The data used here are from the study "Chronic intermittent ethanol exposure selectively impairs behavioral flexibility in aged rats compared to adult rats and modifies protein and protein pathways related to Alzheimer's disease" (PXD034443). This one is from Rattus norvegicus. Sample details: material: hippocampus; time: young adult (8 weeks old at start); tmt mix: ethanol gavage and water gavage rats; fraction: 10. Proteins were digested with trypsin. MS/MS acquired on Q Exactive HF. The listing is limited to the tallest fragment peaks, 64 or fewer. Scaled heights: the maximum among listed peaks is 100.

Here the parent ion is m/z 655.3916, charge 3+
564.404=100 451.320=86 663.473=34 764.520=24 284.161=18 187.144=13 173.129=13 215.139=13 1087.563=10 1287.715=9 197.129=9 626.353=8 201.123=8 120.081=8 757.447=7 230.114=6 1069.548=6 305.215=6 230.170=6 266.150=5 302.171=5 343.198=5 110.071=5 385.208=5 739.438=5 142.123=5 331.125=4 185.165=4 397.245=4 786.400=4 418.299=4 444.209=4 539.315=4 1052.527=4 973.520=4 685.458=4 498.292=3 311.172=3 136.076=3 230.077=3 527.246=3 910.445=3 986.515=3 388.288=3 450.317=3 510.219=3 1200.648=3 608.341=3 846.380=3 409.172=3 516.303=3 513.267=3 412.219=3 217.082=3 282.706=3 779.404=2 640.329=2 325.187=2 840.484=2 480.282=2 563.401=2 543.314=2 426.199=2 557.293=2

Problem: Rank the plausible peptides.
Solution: ITSLTQLTDNLTVLK(tmtpro) (0.99)

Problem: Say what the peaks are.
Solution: 173.129 -> int SL-CO; 187.144 -> a2+; 197.129 -> b2-H2O+; 201.123 -> int SL; 215.139 -> b2+; 217.082 -> int TD; 230.077 -> int DN; 230.114 -> int TQ; 282.706 -> y2++; 284.161 -> b3-H2O+; 302.171 -> b3+; 305.215 -> intact tag; 325.187 -> int LTQ-H2O; 331.125 -> int TDN; 343.198 -> int LTQ; 397.245 -> b4-H2O+; 444.209 -> int LTDN; 451.320 -> y1+; 498.292 -> b5-H2O+; 516.303 -> b5+; 564.404 -> y2+; 626.353 -> b6-H2O+; 663.473 -> y3+; 739.438 -> b7-H2O+; 757.447 -> b7+; 764.520 -> y4+; 840.484 -> b8-H2O+; 973.520 -> b9+; 1069.548 -> b10-H2O+; 1087.563 -> b10+; 1200.648 -> b11+